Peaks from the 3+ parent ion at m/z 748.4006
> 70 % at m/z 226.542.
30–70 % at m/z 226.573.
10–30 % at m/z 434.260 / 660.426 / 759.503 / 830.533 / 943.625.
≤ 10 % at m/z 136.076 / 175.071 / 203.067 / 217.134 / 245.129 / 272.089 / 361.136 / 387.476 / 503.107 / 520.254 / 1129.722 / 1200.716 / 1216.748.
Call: SDSALSYGM[+15.9949]VSSVLAVILSISK
Confidence: very likely
Mods: oxidation on M9
Error: +1.5 ppm
Share of listed intensity explained: 41%
Peak labels: y_8 = 830.533, y_7 = 759.503, y_6 = 660.426, y_9 = 943.625, y_4 = 434.260, y_12 = 1216.748, b_2 = 203.067, y_11 = 1129.722, b_3-H2O = 272.089, a_2 = 175.071, b_4 = 361.136, imm(Y) = 136.076

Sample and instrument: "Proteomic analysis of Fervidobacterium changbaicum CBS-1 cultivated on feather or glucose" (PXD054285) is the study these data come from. The origin of the sample is Fervidobacterium changbaicum. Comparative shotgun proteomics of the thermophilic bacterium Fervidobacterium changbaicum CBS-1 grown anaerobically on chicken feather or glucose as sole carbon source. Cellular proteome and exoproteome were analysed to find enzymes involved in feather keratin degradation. Digestion was done with trypsin. What were the spectra measured on? Orbitrap Exploris 480.